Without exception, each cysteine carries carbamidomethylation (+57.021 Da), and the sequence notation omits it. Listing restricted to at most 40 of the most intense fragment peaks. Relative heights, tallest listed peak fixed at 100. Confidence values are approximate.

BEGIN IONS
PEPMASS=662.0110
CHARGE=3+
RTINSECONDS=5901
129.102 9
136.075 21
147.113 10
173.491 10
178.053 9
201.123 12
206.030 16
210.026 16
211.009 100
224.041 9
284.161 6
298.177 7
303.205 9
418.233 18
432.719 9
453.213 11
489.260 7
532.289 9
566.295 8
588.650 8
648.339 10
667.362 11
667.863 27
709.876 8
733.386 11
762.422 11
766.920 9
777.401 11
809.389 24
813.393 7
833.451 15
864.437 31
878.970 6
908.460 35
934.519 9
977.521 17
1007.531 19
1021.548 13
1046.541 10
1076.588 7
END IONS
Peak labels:
ion	m/z
y1 +K	147.11
y3 +GV	303.21
y4 +N(deam)	418.23
y7 +CAK	777.40
y8 +S	864.44
y8^2+	432.72
y9 +I	977.52
y9^2+	489.26
y10 +V	1076.59
y14^2+	709.88
b4	453.21
b5 +I	566.30
b8 +GDA	809.39
b9 +V	908.46
b10 +V	1007.53
y1-H2O	129.10
a2	201.12
Hits: {"DLSHIGDAVVISCAKN(deam)GVK": "confident"}
Modifications: deamidation on N16
Chemical formula: C84H142N24O29S
Precursor mass error: +0.8 ppm
Bond coverage: 10 of 18

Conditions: The sample was prepared from Mus musculus. The enzyme used for digestion was trypsin. Spectra were recorded on Orbitrap Fusion Lumos using HCD fragmentation.